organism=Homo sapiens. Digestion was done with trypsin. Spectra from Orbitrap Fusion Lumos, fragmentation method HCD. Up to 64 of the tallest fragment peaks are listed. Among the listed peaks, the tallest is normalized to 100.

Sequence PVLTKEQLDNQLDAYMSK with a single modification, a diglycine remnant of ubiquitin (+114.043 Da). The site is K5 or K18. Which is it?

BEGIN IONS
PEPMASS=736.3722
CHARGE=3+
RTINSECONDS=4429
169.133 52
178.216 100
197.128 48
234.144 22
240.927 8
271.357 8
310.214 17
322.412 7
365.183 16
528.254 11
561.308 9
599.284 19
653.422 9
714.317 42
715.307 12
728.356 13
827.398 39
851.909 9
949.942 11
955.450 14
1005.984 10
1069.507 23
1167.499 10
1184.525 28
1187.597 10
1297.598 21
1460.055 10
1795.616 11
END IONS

The site that agrees with y6 at 714.317, y7 at 827.398 and y10 at 1184.525 is K5 and not K18. Result: site K5, PVLTK(+114.04)EQLDNQLDAYMSK.

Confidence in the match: very high
Fragment ions: 234.144 is y2, 365.183 is y3, 528.254 is y4, 599.284 is y5, 714.317 is y6, 827.398 is y7, 955.450 is y8, 1069.507 is y9, 1184.525 is y10, 1297.598 is y11, 1005.984 is y16++, 197.128 is b2, 310.214 is b3, 1167.499 is y10-NH3, 169.133 is a2